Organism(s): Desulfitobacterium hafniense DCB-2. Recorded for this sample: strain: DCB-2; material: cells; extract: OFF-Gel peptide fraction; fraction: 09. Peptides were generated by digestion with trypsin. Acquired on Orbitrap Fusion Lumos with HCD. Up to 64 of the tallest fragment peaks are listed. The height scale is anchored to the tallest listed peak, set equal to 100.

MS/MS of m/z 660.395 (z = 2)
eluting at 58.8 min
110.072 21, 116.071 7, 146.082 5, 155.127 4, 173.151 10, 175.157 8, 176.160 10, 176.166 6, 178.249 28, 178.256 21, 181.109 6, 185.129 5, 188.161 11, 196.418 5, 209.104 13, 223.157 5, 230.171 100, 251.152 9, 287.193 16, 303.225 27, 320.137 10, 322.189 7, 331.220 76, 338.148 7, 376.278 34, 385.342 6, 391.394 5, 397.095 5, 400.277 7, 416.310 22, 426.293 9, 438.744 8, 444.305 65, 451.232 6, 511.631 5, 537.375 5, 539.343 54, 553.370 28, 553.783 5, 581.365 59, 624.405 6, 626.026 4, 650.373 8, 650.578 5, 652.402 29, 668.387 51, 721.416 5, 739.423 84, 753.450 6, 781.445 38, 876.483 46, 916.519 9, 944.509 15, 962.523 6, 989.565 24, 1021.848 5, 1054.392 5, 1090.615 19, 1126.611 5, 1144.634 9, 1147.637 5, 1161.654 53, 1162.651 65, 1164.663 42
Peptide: (tmt)-TLHAEYK(tmt)
Confidence: firm, 99%
Intensity explained: 69%
Bond coverage: 6 of 6
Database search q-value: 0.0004
Source protein: P-type Ca(2+) transporter (Dhaf_2380, B8FTH5)
Protein positions: 405-411
Protein's organism: Desulfitobacterium hafniense
Precursor neutral mass: 1318.775 Da
Peak annotations: 110.072 H immonium, 181.109 internal HA-CO, 209.104 internal HA, 223.157 internal LH-CO, 230.171 intact tag, 251.152 internal LH, 303.225 a1, 320.137 internal HAE-H2O, 322.189 internal LHA, 331.220 b1, 338.148 internal HAE, 376.278 y1, 416.310 a2, 426.293 b2-H2O, 438.744 y5²⁺, 444.305 b2, 451.232 internal LHAE, 539.343 y2, 553.370 a3, 581.365 b3, 624.405 a4, 650.373 y3-H2O, 652.402 b4, 668.387 y3, 721.416 y4-H2O, 739.423 y4, 753.450 a5, 781.445 b5, 876.483 y5, 916.519 a6, 944.509 b6, 989.565 y6